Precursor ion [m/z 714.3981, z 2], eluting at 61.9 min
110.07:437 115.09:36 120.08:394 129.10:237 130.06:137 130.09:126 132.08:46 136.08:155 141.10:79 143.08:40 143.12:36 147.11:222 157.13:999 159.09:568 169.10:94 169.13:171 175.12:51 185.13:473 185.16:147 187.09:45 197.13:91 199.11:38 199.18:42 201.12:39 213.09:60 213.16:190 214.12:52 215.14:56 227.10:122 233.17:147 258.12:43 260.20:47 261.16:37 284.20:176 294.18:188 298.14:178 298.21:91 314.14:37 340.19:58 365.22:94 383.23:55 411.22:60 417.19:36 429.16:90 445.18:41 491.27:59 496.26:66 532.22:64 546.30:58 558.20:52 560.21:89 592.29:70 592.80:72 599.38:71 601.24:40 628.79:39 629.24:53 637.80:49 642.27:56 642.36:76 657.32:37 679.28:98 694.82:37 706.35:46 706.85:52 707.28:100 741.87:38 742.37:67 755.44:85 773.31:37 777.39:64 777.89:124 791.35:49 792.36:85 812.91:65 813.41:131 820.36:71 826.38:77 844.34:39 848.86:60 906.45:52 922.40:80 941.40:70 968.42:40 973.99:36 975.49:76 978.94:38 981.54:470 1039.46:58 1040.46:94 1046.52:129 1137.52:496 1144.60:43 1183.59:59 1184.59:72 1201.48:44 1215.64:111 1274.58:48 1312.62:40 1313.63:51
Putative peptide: VIAYPELGPEAIR (0.75)
Peak annotations:
| m/z | ion |
|---|---|
| 981.54 | y9 |
| 213.16 | b2 |
| 284.20 | b3 |
| 136.08 | immonium Y |
| 185.16 | a2 |
| 1215.64 | y11 |
| 755.44 | y7 |
| 642.36 | y6 |
| 491.27 | y9^2 |
| 175.12 | y1 |
| 1144.60 | y10 |

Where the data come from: Protein digestion was performed with trypsin. The spectra come from Orbitrap Exploris 480, and fragmentation was by HCD.